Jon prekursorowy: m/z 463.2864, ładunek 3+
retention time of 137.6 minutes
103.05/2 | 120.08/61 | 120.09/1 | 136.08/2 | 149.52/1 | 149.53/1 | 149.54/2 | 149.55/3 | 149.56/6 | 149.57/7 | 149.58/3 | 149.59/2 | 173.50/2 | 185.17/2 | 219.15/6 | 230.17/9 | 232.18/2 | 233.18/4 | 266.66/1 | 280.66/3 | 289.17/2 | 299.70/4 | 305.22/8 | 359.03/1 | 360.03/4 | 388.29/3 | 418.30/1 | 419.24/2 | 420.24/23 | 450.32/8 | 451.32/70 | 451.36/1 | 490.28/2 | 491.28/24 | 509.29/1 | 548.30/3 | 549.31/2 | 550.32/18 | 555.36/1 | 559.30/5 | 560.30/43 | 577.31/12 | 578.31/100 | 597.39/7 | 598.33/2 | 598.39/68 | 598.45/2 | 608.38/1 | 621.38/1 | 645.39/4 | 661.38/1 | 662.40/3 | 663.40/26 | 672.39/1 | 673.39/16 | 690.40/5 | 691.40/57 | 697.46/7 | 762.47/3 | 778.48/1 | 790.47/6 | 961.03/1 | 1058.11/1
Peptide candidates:
1. [TMTpro]-DASLVFK[TMTpro] (0.99)
Modifications: a TMTpro tag on the N-terminus and a TMTpro tag on K7
Chemical formula: C52[13C]14H108N10[15N]4O17
Explained intensity: 80%
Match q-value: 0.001
Fragment assignments: y1 (451.32); y2 (598.39); y2^2 (299.70); y3 (697.46); b1 (420.24); b2 (491.28); b3 (578.31); b4 (691.40); b5 (790.47); b3-H2O (560.30); b4-H2O (673.39); a3 (550.32); a4 (663.40); a5 (762.47); imm(F) (120.08); tag ion (305.22)

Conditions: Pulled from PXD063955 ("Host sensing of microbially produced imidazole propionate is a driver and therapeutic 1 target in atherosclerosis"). In terms of species, the sample is from Mus musculus. Cleaved with trypsin. The mass spectrometer used was Orbitrap Fusion, with HCD as the fragmentation method.